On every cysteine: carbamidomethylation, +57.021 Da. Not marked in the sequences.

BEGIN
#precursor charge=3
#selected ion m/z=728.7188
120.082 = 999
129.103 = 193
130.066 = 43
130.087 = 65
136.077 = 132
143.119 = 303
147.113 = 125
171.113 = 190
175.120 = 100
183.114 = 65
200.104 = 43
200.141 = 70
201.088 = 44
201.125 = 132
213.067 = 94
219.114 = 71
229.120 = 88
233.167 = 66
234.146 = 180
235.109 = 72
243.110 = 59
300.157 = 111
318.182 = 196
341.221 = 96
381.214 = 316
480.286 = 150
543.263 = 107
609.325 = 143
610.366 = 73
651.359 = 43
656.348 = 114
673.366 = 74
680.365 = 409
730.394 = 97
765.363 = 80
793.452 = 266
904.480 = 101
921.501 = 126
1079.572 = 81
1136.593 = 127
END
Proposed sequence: GIFAGNIFDLGSAQLAEVFSK
Confidence: high, 99%
Modified residues: none
Chemical formula: C101H154N24O30
Calculated monoisotopic mass: 2183.1263 Da
Precursor error: +3.8 ppm
Explained intensity: 84%
Bond coverage: 13 of 20
Residues the ladder does not order: G1-I2, A4-I7, F8-L10, S12-A13
Matched peaks: 147.11 -> y1 +K | 234.15 -> y2 +S | 381.21 -> y3 +F | 480.29 -> y4 +V | 609.33 -> y5 +E | 680.37 -> y6 +A | 793.45 -> y7 +L | 921.50 -> y8 +Q | 1079.57 -> y10 +SA | 1136.59 -> y11 +G | 171.11 -> b2 +GI | 318.18 -> b3 +F | 673.37 -> b7 | 129.10 -> y1-H2O | 130.09 -> y1-NH3 | 904.48 -> y8-NH3 | 543.26 -> b6-NH3 | 656.35 -> b7-NH3 | 143.12 -> a2 | 200.10 -> AQ internal | 201.09 -> AE internal | 201.13 -> DL-CO internal | 219.11 -> FA internal | 229.12 -> DL internal | 235.11 -> FS internal | 243.11 -> AGN internal | 300.16 -> AEV internal | 120.08 -> Imm-F

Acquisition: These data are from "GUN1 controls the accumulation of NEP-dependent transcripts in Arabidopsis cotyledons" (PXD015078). The material is from Arabidopsis thaliana. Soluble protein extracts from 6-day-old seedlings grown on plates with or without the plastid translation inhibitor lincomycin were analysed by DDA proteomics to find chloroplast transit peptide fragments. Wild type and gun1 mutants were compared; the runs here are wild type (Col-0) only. Sample details: strain: Col-0; genotype: wild type; material: seedlings (cotyledons); treatment: none (no lincomycin); time: 6 days after sowing; extract: soluble protein fraction. The digest was prepared with trypsin. The instrument was Q Exactive.